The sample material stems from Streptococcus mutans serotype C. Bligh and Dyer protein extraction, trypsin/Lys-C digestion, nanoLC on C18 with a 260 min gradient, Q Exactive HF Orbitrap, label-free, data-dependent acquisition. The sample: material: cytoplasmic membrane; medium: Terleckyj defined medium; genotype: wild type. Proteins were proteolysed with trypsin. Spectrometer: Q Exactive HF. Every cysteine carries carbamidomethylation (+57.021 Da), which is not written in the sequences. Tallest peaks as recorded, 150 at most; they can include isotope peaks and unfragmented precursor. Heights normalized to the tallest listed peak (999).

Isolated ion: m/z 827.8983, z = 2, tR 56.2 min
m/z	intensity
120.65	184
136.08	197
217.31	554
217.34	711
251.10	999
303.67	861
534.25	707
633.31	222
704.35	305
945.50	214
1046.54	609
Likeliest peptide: DYSGSVTLQAVSENGK
Conf.: fairly confident
Mods: none | Elemental formula: C69H111N19O28 | Backbone bonds with an ion: 5 of 15 | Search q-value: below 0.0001 | From protein: YbbR-like domain-containing protein (IGS65_001510, A0AAX1K364) | Species: Streptococcus mutans | Precursor neutral mass: 1653.782 Da | Residues whose order the peaks leave open: D1-V6, L8-Q9, S12-K16
Peak annotations:
y5: 534.25
y6: 633.31
y7: 704.35
y9: 945.50
y10: 1046.54
a2: 251.10
imm(Y): 136.08